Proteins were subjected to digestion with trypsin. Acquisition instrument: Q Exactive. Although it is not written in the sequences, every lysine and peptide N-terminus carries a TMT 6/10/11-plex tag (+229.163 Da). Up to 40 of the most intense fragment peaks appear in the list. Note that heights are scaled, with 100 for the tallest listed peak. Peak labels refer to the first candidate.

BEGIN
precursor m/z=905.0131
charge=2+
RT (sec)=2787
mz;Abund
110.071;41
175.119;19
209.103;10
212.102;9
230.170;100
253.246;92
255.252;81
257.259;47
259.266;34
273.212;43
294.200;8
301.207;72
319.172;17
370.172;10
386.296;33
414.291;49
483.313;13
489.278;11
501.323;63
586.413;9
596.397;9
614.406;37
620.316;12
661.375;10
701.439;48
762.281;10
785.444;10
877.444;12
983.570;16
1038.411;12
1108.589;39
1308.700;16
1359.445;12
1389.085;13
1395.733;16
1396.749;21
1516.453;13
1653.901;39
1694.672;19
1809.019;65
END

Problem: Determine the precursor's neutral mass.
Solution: Taking the proton mass 1.00728 off the m/z and then multiplying by 2 gives 1808.012 Da.

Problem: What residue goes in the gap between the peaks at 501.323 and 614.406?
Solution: A residue mass of 113.084, that of leucine or isoleucine (L/I), matches the observed gap of 113.083.

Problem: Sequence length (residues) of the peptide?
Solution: Length: 16 residues.

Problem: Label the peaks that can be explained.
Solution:
- 175.12: y1
- 319.17: y3
- 489.28: y5
- 1108.59: y11
- 1308.70: y13
- 1395.73: y14
- 301.21: b1
- 414.29: b2
- 501.32: b3
- 614.41: b4
- 701.44: b5
- 983.57: b8
- 483.31: b3-18
- 596.40: b4-18
- 273.21: a1
- 386.30: a2
- 586.41: a4
- 1809.02: precursor
- 209.10: HA internal
- 212.10: PN internal
- 370.17: SPNA internal
- 620.32: PNASLH internal
- 110.07: imm(H)
- 230.17: cleaved tag

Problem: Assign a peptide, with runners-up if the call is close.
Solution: AISLSPNASLHAVGSR (99%)

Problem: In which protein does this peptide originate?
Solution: Gfo/Idh/MocA-like oxidoreductase N-terminal domain-containing protein (KIW84_012615, A0A9D5GWY1, Pisum sativum), residues 24 to 39.

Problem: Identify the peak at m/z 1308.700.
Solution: The signal at m/z 1308.700 corresponds to y13, namely the last 13 residues (LSPNASLHAVGSR), charge 1+.